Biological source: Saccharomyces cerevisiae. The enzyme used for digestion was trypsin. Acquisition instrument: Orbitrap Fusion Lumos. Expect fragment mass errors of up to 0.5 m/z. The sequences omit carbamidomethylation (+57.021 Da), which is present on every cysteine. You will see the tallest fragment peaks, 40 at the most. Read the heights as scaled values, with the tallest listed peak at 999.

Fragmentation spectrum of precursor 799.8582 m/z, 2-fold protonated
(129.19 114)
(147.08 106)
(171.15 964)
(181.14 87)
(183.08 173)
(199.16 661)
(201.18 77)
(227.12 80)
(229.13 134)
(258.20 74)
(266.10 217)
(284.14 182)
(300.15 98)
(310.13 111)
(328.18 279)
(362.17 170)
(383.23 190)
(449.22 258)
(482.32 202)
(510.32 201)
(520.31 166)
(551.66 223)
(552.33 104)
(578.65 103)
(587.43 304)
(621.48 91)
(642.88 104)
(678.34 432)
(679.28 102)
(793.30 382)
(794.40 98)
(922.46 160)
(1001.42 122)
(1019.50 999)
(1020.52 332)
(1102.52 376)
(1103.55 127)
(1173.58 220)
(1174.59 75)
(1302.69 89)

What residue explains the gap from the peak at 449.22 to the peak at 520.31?
They sit 71.09 apart, and that matches alanine (A) (residue mass 71.04).

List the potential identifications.
VVEAT[+79.9663]PEDGTASSQK, 99%

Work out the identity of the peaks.
y1 147.08 | y3 362.17 | y4 449.22 | y5 520.31 | y6 621.48 | y7 678.34 | y8 793.30 | y9 922.46 | y10 1019.50 | y10++ 510.32 | b2 199.16 | b3 328.18 | y1-H2O 129.19 | y2-NH3 258.20 | y10-H2O 1001.42 | y11-H3PO4 1102.52 | y11-H3PO4++ 551.66 | y12-H3PO4 1173.58 | y12-H3PO4++ 587.43 | y13-H3PO4 1302.69 | b2-H2O 181.14 | b3-H2O 310.13 | b5-H3PO4 482.32 | a2 171.15 | a3 300.15 | a5 552.33 | y7 iso1 679.28 | y8 iso1 794.40 | y10 iso1 1020.52 | y11-H3PO4 iso1 1103.55 | y12-H3PO4 iso1 1174.59